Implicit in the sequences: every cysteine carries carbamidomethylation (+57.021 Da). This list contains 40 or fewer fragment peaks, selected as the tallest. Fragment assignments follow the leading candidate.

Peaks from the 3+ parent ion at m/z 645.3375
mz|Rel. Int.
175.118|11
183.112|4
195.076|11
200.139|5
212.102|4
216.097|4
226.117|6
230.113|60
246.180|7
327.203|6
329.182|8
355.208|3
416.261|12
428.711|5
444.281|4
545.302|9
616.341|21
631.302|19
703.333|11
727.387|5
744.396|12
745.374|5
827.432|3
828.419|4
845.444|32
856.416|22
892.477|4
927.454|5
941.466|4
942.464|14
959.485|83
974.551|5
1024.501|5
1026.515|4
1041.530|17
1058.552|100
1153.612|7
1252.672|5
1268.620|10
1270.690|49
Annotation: 175.118 -> y1 +R | 631.302 -> y5 | 856.416 -> y7 +PQ | 428.711 -> y7++ | 927.454 -> y8 +A | 1024.501 -> y9 +P | 200.139 -> b2 +AK | 183.112 -> b2-NH3 | 892.477 -> b9-H2O
Leading candidate: AKTQTPPVSPAPQPTEER
ID confidence: strong
Calculated monoisotopic mass: 1932.9905 Da
Share of listed intensity explained: 13%
Bond coverage: 6 of 17
From protein: Src substrate cortactin (CTTN, Q14247)
Taxon: Homo sapiens
Measured neutral mass: 1932.991 Da
Order not fixed by the main ion series: A1-K2, T3-S9, P12-Q13, P14-E17

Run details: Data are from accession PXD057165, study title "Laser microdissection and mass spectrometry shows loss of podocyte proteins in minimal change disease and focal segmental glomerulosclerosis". Species sampled: Homo sapiens. The sample: material: kidney glomeruli (laser-microdissected, FFPE biopsy); clinical group: control (time zero kidney transplant). The protease here was trypsin. Instrument: Q Exactive.